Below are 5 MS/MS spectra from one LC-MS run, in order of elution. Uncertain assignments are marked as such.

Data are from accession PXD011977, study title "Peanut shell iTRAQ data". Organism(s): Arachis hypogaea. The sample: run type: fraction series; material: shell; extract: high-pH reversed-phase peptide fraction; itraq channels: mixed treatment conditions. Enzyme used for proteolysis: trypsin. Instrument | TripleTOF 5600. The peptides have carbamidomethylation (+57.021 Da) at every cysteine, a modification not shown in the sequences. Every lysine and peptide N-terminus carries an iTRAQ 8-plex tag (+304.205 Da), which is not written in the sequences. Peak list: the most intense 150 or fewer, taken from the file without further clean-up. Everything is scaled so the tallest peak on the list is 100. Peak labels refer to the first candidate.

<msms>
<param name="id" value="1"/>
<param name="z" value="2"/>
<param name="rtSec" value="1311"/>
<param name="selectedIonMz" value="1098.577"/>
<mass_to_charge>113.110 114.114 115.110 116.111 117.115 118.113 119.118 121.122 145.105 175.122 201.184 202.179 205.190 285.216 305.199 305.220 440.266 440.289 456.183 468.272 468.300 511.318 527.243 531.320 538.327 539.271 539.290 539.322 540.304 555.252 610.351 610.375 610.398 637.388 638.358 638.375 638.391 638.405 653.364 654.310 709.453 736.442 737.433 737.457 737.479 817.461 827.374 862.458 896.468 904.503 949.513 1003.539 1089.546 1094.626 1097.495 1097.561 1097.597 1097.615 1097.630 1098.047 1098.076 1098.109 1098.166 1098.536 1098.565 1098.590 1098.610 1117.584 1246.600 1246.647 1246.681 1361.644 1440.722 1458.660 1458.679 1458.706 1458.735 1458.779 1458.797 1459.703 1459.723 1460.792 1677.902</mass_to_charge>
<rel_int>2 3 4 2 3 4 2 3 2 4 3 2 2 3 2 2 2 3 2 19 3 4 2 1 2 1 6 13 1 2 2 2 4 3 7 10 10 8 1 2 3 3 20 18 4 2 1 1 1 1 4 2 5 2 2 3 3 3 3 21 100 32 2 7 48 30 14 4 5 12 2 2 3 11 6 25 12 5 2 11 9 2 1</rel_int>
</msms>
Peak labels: y(1) +R (175.122), y(5) (531.320), y(8) +GQT (817.461), y(9) +S (904.503), y(10) +V (1003.539), y(11) +N (1117.584), y(12) +E (1246.647), y(13) +D (1361.644), y(14) +P (1458.706), b(1) +Y (468.272), b(2) +A (539.322), b(3) +V (638.375), b(4) +V (737.457), b(6) +PD (949.513), y(14)-H2O (1440.722), a(1) (440.289), a(2) (511.318), a(3) (610.398), a(4) (709.453), precursor-NH3 2+ (1089.546), precursor 2+ (1098.076), tag reporter (113.110), tag reporter (114.114), tag reporter (115.110), tag reporter (116.111), tag reporter (117.115), tag reporter (118.113), tag reporter (119.118), tag reporter (121.122)
Leading candidate: YAVVPDENVSGQTSGLVR picked at isotope +1 0.99
Modifications: only the fixed ones
Share of listed intensity explained: 44%
Bonds covered: 12 of 17

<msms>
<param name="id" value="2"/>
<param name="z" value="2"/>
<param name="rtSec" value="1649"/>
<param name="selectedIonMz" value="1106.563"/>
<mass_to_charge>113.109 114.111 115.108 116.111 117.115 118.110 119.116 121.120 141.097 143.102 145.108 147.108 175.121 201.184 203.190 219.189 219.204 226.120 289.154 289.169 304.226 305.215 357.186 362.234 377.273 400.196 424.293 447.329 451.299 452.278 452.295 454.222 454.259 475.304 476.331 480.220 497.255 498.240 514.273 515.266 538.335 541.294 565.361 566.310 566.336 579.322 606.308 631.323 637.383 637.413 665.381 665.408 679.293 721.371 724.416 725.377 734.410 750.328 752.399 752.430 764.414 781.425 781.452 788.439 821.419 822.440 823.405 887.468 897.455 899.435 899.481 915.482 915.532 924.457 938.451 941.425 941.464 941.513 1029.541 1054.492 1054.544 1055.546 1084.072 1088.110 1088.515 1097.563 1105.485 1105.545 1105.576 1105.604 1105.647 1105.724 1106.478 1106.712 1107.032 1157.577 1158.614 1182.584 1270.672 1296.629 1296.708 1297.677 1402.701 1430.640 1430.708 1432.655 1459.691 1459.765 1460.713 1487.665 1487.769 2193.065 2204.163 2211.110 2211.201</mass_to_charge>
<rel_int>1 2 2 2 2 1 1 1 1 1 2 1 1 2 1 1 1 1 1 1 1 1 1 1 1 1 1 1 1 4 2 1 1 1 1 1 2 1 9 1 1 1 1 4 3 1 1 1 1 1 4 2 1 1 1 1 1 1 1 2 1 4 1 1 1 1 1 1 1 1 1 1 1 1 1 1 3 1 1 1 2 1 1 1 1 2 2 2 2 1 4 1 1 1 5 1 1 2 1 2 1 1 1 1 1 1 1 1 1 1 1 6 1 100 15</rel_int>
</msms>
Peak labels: y(1) +R (175.121), y(3) +GG (289.169), y(5) +PQ (514.273), y(7) +PI (724.416), y(8) +G (781.425), y(9) +C (941.464), y(10) +L (1054.544), y(11) +Q (1182.584), y(12) +N (1296.629), y(13) +Y (1459.691), y(15) 2+ +VS (823.405), b(1) +F (452.278), b(2) +N (566.336), b(3) +V (665.381), b(4) +S (752.430), b(5) +Y (915.482), b(6) +N (1029.541), b(7) +Q (1157.577), b(8) +L (1270.672), b(9) +C (1430.708), b(10) +G (1487.769), y(4)-NH3 (400.196), y(5)-NH3 (497.255), y(8)-NH3 (764.414), y(9)-NH3 (924.457), b(4)-H2O (734.410), b(5)-H2O (897.455), a(1) (424.293), a(2) (538.335), a(3) (637.383), a(9) (1402.701), precursor-NH3 2+ (1097.563), precursor (2211.110), whole tag (305.215), tag reporter (113.109), tag reporter (114.111), tag reporter (115.108), tag reporter (116.111), tag reporter (117.115), tag reporter (118.110), tag reporter (119.116), tag reporter (121.120), y(10) M+1 (1055.546), y(13) M+1 (1460.713)
Leading candidate: FNVSYNQLCGPIPQGGR picked at isotope +1 0.99
Modifications: only the fixed ones
Share of listed intensity explained: 66%
Bonds covered: 13 of 16
Protein: Leucine-rich repeat-containing N-terminal plant-type domain-containing protein (Ahy_A03g010486, A0A445DM99)

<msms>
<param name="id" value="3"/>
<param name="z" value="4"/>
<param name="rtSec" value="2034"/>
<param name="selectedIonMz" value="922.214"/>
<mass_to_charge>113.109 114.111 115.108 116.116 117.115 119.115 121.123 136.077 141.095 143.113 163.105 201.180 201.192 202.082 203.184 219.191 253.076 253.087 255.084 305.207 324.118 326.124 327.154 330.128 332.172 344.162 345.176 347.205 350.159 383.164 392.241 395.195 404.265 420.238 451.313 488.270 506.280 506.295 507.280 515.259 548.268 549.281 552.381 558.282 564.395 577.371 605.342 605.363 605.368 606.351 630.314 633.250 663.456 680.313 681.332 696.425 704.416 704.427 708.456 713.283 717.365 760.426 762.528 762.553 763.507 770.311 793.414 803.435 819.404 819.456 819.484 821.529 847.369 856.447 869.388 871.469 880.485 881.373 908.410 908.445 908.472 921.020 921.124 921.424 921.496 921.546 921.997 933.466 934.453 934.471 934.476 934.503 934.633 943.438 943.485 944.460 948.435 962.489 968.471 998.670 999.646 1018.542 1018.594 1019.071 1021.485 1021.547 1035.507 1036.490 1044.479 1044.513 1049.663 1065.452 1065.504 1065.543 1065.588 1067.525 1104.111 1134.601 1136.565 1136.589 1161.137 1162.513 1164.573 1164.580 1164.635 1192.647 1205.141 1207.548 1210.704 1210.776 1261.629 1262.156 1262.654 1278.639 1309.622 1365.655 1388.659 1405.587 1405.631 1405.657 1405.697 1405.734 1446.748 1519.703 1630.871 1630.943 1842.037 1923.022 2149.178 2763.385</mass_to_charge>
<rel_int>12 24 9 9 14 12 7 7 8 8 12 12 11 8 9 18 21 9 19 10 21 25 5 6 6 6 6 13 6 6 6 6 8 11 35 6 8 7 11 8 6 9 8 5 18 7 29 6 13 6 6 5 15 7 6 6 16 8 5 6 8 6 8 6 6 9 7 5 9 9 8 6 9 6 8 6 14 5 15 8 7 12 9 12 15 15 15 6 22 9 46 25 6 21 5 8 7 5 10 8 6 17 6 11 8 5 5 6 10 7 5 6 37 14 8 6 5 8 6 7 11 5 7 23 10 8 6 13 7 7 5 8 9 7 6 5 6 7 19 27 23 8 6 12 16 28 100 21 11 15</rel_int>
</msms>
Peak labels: y(1) +K (451.313), y(2) +I (564.395), y(3) +V (663.456), y(4) +V (762.528), y(6) +HV (998.670), y(8) +PD (1210.776), y(8) 3+ (404.265), y(12) (1630.943), y(13) 2+ +E (880.485), y(14) +Y (1923.022), y(15) 2+ +L (1018.542), y(16) +I (2149.178), y(18) 2+ +N[Deamidated]G (1161.137), y(19) 3+ +S (803.435), y(20) 2+ +N (1261.629), b(1) +S (392.241), b(2) +N (506.295), b(3) +V (605.363), b(4) +V (704.427), b(5) +D (819.456), b(6) +D (934.476), b(7) +M (1065.504), b(8) +V (1164.580), b(9) +N (1278.639), b(10) +S (1365.655), y(13)-H2O 2+ (871.469), b(2)-H2O (488.270), b(12)-H2O (1519.703), a(3) (577.371), a(8) (1136.589), int(VDD) (330.128), Imm-Y (136.077), tag reporter (113.109), tag reporter (114.111), tag reporter (115.108), tag reporter (116.116), tag reporter (117.115), tag reporter (119.115), tag reporter (121.123)
Leading candidate: SNVVDDMVNSN[Deamidated]GILYEPGEHPDHVVVIK 0.70; or SNVVDDMVNSNGILYEPGEHPDHVVVIK picked at isotope +1 0.20

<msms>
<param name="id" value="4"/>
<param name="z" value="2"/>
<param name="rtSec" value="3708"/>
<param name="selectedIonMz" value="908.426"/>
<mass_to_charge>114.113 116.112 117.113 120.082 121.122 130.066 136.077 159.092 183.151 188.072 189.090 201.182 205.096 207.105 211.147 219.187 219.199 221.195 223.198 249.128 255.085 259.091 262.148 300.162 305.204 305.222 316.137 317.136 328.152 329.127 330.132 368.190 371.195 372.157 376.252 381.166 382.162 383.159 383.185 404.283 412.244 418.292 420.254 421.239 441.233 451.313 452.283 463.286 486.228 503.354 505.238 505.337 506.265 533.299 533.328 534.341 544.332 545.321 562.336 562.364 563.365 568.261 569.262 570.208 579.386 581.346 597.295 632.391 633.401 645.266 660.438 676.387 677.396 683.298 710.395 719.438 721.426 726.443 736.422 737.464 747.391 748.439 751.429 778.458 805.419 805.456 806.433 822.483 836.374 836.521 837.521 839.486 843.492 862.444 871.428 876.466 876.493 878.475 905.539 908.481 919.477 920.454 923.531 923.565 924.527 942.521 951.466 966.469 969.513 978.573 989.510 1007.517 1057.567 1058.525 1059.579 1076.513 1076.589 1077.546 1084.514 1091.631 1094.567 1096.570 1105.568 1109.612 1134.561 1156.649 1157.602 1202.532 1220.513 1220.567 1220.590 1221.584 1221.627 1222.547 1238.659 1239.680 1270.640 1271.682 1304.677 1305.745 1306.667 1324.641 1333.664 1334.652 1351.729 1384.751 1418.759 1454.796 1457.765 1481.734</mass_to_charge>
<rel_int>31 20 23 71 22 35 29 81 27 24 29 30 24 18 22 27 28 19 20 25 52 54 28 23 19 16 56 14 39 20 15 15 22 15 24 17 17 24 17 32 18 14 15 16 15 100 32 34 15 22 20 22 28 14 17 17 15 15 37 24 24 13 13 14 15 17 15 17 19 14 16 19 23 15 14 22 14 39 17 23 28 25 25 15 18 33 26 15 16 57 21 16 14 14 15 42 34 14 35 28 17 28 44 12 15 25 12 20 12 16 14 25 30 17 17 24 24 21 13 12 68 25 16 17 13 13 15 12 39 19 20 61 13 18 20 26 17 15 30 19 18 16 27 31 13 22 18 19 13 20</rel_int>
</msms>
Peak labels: y(1) +W (205.096), b(1) +D (420.254), b(2) +L (533.328), b(3) +V (632.391), b(4) +D (747.391), b(5) +D (862.444), b(6) +G (919.477), b(7) +W (1105.568), b(8) +D (1220.567), b(9) +I (1333.664), y(2)-H2O (316.137), b(8)-H2O (1202.532), a(2) (505.337), a(7) (1077.546), Imm-W (159.092), tag reporter (114.113), tag reporter (116.112), tag reporter (117.113), tag reporter (121.122), y(2)-H2O M+1 (317.136), b(2) M+1 (534.341), b(3) M+1 (633.401), b(8) M+1 (1221.584), b(9) M+1 (1334.652)
Leading candidate: DLVDDGWDIFEW picked at isotope +2 0.90
Modifications: only the fixed ones
Share of listed intensity explained: 18%
Bonds covered: 10 of 11

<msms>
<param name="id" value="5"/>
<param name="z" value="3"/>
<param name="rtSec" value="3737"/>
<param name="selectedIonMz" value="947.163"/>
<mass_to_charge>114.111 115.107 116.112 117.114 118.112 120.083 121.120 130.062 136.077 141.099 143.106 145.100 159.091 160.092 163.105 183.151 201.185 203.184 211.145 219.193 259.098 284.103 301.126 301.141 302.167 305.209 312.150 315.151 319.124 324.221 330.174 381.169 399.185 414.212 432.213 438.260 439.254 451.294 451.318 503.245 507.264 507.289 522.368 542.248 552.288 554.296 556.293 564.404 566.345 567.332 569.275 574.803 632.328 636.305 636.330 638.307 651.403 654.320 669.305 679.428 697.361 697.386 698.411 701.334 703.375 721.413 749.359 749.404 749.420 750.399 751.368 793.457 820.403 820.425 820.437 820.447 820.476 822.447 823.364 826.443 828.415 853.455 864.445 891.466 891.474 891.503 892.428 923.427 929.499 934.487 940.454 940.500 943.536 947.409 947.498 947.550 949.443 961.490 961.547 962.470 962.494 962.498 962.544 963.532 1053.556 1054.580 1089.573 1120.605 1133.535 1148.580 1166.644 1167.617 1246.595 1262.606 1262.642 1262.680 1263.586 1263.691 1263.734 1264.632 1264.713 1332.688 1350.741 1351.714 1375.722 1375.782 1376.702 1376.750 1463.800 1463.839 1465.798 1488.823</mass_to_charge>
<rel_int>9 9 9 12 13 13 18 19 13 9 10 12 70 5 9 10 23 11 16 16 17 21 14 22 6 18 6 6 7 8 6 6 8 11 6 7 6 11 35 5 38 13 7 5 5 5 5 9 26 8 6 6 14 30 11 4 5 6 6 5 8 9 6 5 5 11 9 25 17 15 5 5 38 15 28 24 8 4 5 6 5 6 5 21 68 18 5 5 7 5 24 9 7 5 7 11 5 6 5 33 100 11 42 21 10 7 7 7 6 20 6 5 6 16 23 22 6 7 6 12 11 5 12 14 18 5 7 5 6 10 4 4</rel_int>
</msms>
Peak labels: y(1) +K (451.318), y(2) +D (566.345), y(3) +M (697.386), y(4) +E (826.443), y(5) +N (940.454), y(6) +L (1053.556), y(7) +I (1166.644), y(8) +P (1263.734), y(8) 2+ (632.328), y(9) +S (1350.741), y(10) +I (1463.800), b(2) +SD (507.264), b(3) +E (636.305), b(4) +L (749.404), b(5) +A (820.437), b(6) +A (891.474), b(7) +A (962.498), b(8) +W (1148.580), b(9) +N (1262.642), b(10) +I (1375.722), b(11) +I (1488.823), y(5)-NH3 (923.427), y(7)-H2O 2+ (574.803), y(9)-H2O (1332.688), a(4) (721.413), a(8) (1120.605), int(WNI) (414.212), Imm-W (159.091), whole tag (305.209), tag reporter (114.111), tag reporter (115.107), tag reporter (116.112), tag reporter (117.114), tag reporter (118.112), tag reporter (121.120), Imm-W M+1 (160.092), b(4) M+1 (750.399), b(10) M+1 (1376.702)
Leading candidate: SDELAAAWNIISPILNEMDK picked at isotope +1 0.95
Modifications: only the fixed ones
Share of listed intensity explained: 38%
Bonds covered: 18 of 19
Protein: Glucose-6-phosphate 1-dehydrogenase (Ahy_A06g027291, A0A445CN56)